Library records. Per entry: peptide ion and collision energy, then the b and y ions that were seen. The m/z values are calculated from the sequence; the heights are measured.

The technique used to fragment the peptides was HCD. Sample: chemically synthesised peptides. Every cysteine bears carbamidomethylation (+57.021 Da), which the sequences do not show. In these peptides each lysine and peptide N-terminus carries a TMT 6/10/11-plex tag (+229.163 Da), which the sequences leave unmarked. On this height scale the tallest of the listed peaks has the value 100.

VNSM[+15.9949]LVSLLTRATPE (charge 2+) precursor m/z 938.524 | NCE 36
148.060	5.2 "y1"
245.113	92.7 "y2"
329.239	100.0 "b1"
346.161	14.6 "y3"
443.282	50.0 "b2"
530.314	29.2 "b3"
573.299	12.5 "y5"
674.347	13.5 "y6"
677.349	15.6 "b4"
730.429	11.5 "b11++"
765.947	5.2 "b12++"
787.431	17.7 "y7"
790.433	17.7 "b5"
816.471	14.6 "b13++"
864.998	5.2 "b14++"
889.501	19.8 "b6"
900.515	16.7 "y8"
976.534	10.4 "b7"
987.547	40.6 "y9"
1086.615	27.1 "y10"
1089.618	8.3 "b8"
1199.699	24.0 "y11"
1202.702	4.2 "b9"
1547.810	5.2 "y14"

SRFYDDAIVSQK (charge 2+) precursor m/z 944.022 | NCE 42
317.202	13.0 "b1"
376.276	71.0 "y1"
473.303	30.0 "b2"
504.334	25.0 "y2"
507.248	19.0 "b6++"
542.767	12.0 "b7++"
591.366	53.0 "y3"
690.435	22.0 "y4"
783.435	8.0 "b4"
874.556	26.0 "y6"
898.462	90.0 "b5"
1013.489	100.0 "b6"
1084.526	15.0 "b7"
1197.610	8.0 "b8"
1296.679	9.0 "b9"
1511.769	9.0 "b11"

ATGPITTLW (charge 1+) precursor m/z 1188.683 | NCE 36
205.097	5.0 "y1"
301.207	68.0 "b1"
318.181	6.0 "y2"
402.255	68.0 "b2"
459.276	100.0 "b3"
556.329	34.0 "b4"
669.413	72.0 "b5"
730.413	1.0 "y6"
770.461	65.0 "b6"
871.509	43.0 "b7"
984.593	11.0 "b8"

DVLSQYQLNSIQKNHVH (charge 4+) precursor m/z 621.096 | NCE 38
156.077	74.0 "y1"
255.145	17.0 "y2"
345.197	35.0 "b1"
392.204	6.0 "y3"
432.256	1.0 "y5++"
444.266	100.0 "b2"
496.285	5.0 "y6++"
506.247	5.0 "y4"
552.827	5.0 "y7++"
557.350	83.0 "b3"
596.343	9.0 "y8++"
644.382	55.0 "b4"
653.365	20.0 "y9++"
709.907	17.0 "y10++"
772.440	60.0 "b5"
773.936	3.0 "y11++"
855.468	3.0 "y12++"
863.505	3.0 "y5"
935.504	10.0 "b6"
991.563	4.0 "y6"
1063.562	5.0 "b7"
1104.648	1.0 "y7"
1191.680	1.0 "y8"

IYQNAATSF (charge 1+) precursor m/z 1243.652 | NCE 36
166.086	1.0 "y1"
253.118	2.0 "y2"
343.254	100.0 "b1"
506.318	75.0 "b2"
634.376	70.0 "b3"
748.419	97.0 "b4"
819.456	55.0 "b5"
890.493	25.0 "b6"
991.541	8.0 "b7"
1078.573	1.0 "b8"

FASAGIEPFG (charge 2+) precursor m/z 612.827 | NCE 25
223.108	12.0 "y2"
320.160	90.0 "y3"
448.276	1.0 "b2"
449.203	4.0 "y4"
535.308	2.0 "b3"
606.345	3.0 "b4"
663.366	12.0 "b5"
776.450	19.0 "b6"
905.493	100.0 "b7"